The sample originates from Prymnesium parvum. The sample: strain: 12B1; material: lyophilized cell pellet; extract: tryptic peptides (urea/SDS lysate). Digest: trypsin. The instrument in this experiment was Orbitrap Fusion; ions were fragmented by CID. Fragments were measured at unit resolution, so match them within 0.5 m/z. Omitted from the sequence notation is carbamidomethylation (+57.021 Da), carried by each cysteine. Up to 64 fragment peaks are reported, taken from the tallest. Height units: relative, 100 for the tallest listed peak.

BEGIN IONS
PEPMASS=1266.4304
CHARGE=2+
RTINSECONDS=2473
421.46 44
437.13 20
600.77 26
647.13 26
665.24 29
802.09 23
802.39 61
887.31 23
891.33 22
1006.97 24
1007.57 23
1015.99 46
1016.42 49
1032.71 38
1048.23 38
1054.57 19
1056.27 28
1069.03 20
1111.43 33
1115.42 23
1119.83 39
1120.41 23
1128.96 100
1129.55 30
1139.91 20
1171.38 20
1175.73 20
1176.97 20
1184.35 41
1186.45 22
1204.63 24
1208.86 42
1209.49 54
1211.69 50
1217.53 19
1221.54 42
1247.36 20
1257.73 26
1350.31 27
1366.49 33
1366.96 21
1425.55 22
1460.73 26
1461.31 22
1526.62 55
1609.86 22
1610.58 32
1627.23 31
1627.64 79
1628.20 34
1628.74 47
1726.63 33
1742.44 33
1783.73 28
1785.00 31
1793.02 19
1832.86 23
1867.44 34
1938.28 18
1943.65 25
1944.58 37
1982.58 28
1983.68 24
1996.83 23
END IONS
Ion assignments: y3+ (421.46), y5-H2O+ (647.13), y5+ (665.24), y6+ (802.39), b8-H2O+ (887.31), y17-H2O++ (1006.97), y17++ (1015.99), y8+ (1048.23), y19++ (1128.96), y20++ (1208.86), y10-H2O+ (1247.36), parent-H2O++ (1257.73), y11+ (1366.49), y13+ (1627.64), y14+ (1726.63), y15+ (1783.73), b16+ (1867.44), y16+ (1943.65), y16+ isotope (1944.58), b17+ (1982.58), b17+ isotope (1983.68)
Potential peptides: {"DCPESCGVCTTGCMDHDENCK": "99%"}
PTMs: only the fixed ones
Precursor mass error: -4.9 ppm
Matched intensity: 39%
Bonds covered: 13 of 20